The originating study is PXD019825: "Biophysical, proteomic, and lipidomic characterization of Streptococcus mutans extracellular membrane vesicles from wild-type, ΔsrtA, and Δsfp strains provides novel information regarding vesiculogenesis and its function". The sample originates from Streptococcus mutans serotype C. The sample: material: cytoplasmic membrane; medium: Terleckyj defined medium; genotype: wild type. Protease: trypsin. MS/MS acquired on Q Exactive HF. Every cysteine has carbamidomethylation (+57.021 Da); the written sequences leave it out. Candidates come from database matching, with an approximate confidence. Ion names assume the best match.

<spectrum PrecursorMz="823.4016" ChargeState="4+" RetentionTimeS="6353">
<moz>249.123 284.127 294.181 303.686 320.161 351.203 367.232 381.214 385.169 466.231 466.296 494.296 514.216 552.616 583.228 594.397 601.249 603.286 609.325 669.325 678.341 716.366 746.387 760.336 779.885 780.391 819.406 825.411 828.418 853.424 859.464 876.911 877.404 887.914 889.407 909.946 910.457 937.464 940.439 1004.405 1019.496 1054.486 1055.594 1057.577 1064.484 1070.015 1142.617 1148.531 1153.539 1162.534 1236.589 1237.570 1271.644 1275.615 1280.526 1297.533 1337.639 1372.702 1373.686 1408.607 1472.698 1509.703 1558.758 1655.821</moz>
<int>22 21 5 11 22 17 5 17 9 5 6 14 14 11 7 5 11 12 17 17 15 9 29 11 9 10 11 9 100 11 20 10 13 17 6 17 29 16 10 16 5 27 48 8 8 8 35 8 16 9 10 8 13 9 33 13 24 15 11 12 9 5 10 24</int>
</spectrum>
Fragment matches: 294.181 is y(2), 381.214 is y(3), 494.296 is y(4), 609.325 is y(5), 746.387 is y(6), 859.464 is y(7), 1055.594 is y(9), 1142.617 is y(10), 1271.644 is y(11), 1372.702 is y(12), 1558.758 is y(14), 779.885 is y(14)²⁺, 1655.821 is y(15), 828.418 is y(15)²⁺, 552.616 is y(15)³⁺, 909.946 is y(16)²⁺, 1509.703 is y(26)²⁺, 678.341 is b(6), 825.411 is b(7), 940.439 is b(8), 1054.486 is b(9), 1153.539 is b(10), 1472.698 is b(13), 819.406 is y(15)-H2O²⁺, 1236.589 is b(11)-H2O, 1237.570 is b(11)-NH3, 249.123 is internal TF, 320.161 is internal TFA, 385.169 is internal PGET, 514.216 is internal PGETE, 601.249 is internal PGETES, 780.391 is y(14)²⁺ isotope
Proposed peptides:
* SKGYLEFDNVTFAYPGETESPVLHDISFK (prob. 99%)
Molecular formula: C152H220N34O48
Calculated monoisotopic mass: 3289.5819 Da
Mass error: -1.4 ppm
Share of listed intensity explained: 60%
Backbone bonds with an ion: 19 of 28
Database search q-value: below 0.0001
Protein's organism: Streptococcus mutans
Residues whose order the peaks leave open: S1-G3, Y4-E6, T11-A13, G16-E17, P21-V22, F28-K29